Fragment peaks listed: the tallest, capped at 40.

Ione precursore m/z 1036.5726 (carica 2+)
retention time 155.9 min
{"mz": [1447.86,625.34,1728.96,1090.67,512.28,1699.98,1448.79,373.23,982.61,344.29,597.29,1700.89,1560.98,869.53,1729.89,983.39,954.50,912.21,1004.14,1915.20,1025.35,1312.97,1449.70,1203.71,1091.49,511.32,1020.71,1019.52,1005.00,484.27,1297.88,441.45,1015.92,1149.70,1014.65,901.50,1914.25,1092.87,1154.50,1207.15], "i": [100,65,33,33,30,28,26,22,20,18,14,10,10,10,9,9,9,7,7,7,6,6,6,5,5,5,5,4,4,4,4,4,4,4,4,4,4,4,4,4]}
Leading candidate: [TMT6plex]-NPALPFLPGFTLSDPTR
Confidence: 90%
Elemental formula: C94[13C]4H151N22[15N]O26 | Precursor mass error: +0.1 ppm | Bond coverage: 7 of 16 | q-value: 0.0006 | Organism: Paratrimastix pyriformis | Precursor neutral mass: 2071.131 Da
Matched peaks: y3 373.23, y10 1090.67, y11 1203.71, y13 1447.86, y14 1560.98, y16 1728.96, b1 344.29, b2 441.45, b3 512.28, b4 625.34, b6 869.53, b7 982.61, b14 1699.98, a3 484.27, a4 597.29, a7 954.50, y10+i 1091.49, y13+i 1448.79, b14+i 1700.89, y16+i 1729.89

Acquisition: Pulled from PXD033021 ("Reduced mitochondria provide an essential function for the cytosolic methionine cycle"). The specimen is from Paratrimastix pyriformis. Cleaved with trypsin. Fragmentation: CID; instrument: Orbitrap Fusion. MS2 resolution: low (0.5 m/z tolerance).